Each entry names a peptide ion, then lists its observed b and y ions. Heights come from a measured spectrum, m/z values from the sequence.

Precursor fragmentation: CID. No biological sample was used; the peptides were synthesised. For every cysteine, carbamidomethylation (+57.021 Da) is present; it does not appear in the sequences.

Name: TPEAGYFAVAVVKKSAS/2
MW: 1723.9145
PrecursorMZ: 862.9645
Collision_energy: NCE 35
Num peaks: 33
328.150 4 b3
392.214 10 y4
399.187 4 b4
456.209 3 b5
480.298 1 y10++
520.309 17 y5
553.832 1 y11++
619.272 23 b6
635.364 2 y12++
663.874 3 y13++
667.361 4 b13++
699.393 13 y14++
718.446 18 y7
731.409 14 b14++
763.914 20 y15++
766.341 12 b7
774.925 22 b15++
789.483 33 y8
810.443 100 b16++
812.441 15 y16++
837.378 8 b8
888.551 14 y9
936.446 14 b9
959.588 19 y10
1007.483 12 b10
1106.657 39 y11
1205.620 17 b12
1269.720 6 y12
1326.742 11 y13
1333.715 3 b13
1397.779 6 y14
1461.810 2 b14
1526.821 3 y15

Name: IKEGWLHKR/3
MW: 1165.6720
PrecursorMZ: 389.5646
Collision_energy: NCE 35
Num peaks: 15
175.119 8 y1
220.640 3 y3++
242.186 5 b2
303.214 5 y2
364.211 2 b6++
370.222 5 y5++
371.229 8 b3
398.732 6 y6++
432.740 1 b7++
440.273 7 y3
463.254 100 y7++
496.787 4 b8++
527.301 35 y8++
553.357 2 y4
614.330 1 b5

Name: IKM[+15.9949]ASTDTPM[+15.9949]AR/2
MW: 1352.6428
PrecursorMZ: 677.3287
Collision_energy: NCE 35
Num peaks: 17
242.186 17 b2
389.222 17 b3
460.259 11 b4
490.244 50 y4
547.291 33 b5
556.739 22 y10++
591.292 100 y5
620.787 39 y11++
648.339 17 b6
706.319 28 y6
763.365 72 b7
807.367 50 y7
864.413 28 b8
894.399 67 y8
965.436 61 y9
1112.471 89 y10
1179.538 11 b11

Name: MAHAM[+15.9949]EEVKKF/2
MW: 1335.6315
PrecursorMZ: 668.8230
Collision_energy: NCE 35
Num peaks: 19
294.181 17 y2
340.144 10 b3
408.654 3 b7++
411.181 5 b4
422.276 10 y3
521.345 12 y4
522.236 8 b9++
558.216 12 b5
567.784 42 y9++
586.284 100 b10++
603.303 5 y10++
650.387 20 y5
687.259 7 b6
779.430 2 y6
816.302 20 b7
915.370 47 b8
926.465 7 y7
997.502 12 y8
1043.465 33 b9

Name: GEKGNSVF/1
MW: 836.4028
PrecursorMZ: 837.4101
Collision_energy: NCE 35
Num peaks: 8
315.166 2 b3
372.188 4 b4
466.230 10 y4
486.231 57 b5
523.251 7 y5
573.263 21 b6
651.346 48 y6
672.331 100 b7

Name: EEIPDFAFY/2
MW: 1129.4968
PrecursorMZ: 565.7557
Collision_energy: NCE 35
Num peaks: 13
182.081 38 y1
259.092 8 b2
329.150 40 y2
372.177 15 b3
400.187 22 y3
469.229 5 b4
547.255 60 y4
584.256 2 b5
662.282 3 y5
731.325 27 b6
759.335 38 y6
802.362 55 b7
949.430 100 b8

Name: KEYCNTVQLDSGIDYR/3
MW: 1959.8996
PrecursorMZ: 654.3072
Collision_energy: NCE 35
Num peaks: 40
291.123 1 b4++
312.161 3 y5++
338.182 27 y2
348.145 2 b5++
355.677 7 y6++
398.668 18 b6++
413.190 7 y7++
421.208 6 b3
448.203 23 b7++
453.209 37 y3
469.733 14 y8++
512.232 48 b8++
533.762 36 y9++
566.293 37 y4
568.774 58 b9++
581.239 13 b4
583.296 14 y10++
623.315 80 y5
626.287 100 b10++
633.820 28 y11++
669.803 16 b11++
690.841 12 y12++
695.282 12 b5
698.314 24 b12++
710.347 54 y6
754.856 71 b13++
770.857 8 y13++
796.329 43 b6
812.370 33 b14++
825.374 54 y7
852.388 18 y14++
893.901 27 b15++
895.398 59 b7
916.910 37 y15++
938.458 32 y8
1023.456 18 b8
1066.516 45 y9
1136.541 4 b9
1165.585 2 y10
1251.567 2 b10